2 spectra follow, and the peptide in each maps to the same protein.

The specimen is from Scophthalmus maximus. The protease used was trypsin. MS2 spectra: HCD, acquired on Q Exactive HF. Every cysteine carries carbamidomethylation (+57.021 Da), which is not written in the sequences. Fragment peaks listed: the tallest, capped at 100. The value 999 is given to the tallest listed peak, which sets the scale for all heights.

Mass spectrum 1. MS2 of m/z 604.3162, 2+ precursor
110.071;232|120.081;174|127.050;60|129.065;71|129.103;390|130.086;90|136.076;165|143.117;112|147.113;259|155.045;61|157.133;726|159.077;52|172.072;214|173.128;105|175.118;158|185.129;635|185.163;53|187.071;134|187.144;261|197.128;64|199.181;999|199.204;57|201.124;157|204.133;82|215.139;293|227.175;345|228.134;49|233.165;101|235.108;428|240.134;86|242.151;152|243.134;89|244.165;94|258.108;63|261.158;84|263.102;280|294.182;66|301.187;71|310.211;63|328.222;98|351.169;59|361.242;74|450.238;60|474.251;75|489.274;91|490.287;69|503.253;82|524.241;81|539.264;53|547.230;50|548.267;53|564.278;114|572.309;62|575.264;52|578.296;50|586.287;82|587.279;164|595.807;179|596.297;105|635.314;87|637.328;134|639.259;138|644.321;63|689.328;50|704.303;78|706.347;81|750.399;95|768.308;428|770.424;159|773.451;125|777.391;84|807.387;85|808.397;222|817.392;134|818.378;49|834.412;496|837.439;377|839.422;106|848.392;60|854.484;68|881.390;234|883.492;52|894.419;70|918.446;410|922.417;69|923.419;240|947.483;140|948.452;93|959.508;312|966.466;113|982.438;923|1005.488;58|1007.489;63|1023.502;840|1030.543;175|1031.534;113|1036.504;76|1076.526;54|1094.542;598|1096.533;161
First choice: IAGESLM(ox)ETLK (0.99)
Marked peaks: y1 +K at 147.113 | y3 +TL at 361.242 | y4 +E at 490.287 | y5 +M(ox) at 637.328 | y6 +L at 750.399 | y7 +S at 837.439 | y9 +GE at 1023.502 | y10 +A at 1094.542 | b2 +IA at 185.129 | b3 +G at 242.151 | y1-H2O at 129.103 | y1-NH3 at 130.086 | y9-CH4SO at 959.508 | y9-H2O at 1005.488 | y9-H2O(2+) at 503.253 | y10-CH4SO at 1030.543 | y10-H2O at 1076.526 | y10-NH3(2+) at 539.264 | a2 at 157.133 | prec-NH3(2+) at 595.807 | int(AGE) at 258.108

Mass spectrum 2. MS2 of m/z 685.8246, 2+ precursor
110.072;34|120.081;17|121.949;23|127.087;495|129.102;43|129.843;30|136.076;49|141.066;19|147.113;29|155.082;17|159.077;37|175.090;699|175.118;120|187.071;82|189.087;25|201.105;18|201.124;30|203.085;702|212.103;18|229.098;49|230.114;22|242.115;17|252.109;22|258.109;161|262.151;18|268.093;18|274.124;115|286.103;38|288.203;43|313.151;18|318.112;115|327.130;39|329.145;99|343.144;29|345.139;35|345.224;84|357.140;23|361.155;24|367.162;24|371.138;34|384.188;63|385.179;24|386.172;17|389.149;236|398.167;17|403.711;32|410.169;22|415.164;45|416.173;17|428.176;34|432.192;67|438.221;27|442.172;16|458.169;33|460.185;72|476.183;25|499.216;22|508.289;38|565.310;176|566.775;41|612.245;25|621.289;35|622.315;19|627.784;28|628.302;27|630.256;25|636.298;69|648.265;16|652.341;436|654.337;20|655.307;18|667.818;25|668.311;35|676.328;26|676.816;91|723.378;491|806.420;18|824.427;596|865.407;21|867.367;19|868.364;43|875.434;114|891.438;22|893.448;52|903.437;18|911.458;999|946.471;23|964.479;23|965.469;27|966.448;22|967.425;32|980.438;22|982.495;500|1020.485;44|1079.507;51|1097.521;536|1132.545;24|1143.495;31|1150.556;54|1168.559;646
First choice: AMADASTASGYGIR (0.99)
Marked peaks: y1 +R at 175.118 | y2 +I at 288.203 | y3 +G at 345.224 | y4 +Y at 508.289 | y5 +G at 565.310 | y6 +S at 652.341 | y7 +A at 723.378 | y8 +T at 824.427 | y9 +S at 911.458 | y10 +A at 982.495 | y11 +D at 1097.521 | y12 +A at 1168.559 | b2 +AM at 203.085 | b3 +A at 274.124 | b4 +D at 389.149 | b5 +A at 460.185 | b7 +ST at 648.265 | y8-H2O at 806.420 | y8-H2O(2+) at 403.711 | y9-H2O at 893.448 | y10-H2O at 964.479 | y10-NH3 at 965.469 | y11-H2O at 1079.507 | y12-H2O at 1150.556 | b4-H2O at 371.138 | b5-H2O at 442.172 | b7-H2O at 630.256 | a2 at 175.090 | a4 at 361.155 | a5 at 432.192 | prec-H2O(2+) at 676.816 | int(AS-H2O) at 141.066 | int(AS) at 159.077 | int(AD) at 187.071 | int(ST) at 189.087 | int(ADA) at 258.109 | int(MAD) at 318.112 | int(ADAS) at 345.139 | imm Y at 136.076

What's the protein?
15-hydroxyprostaglandin dehydrogenase [NAD(+)] (zgc:56585, A0A2U9B7U9).

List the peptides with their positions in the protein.
IAGESLMETLK (40-50), AMADASTASGYGIR (164-177).

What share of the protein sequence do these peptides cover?
Sequence coverage: 25/258 residues, 10%.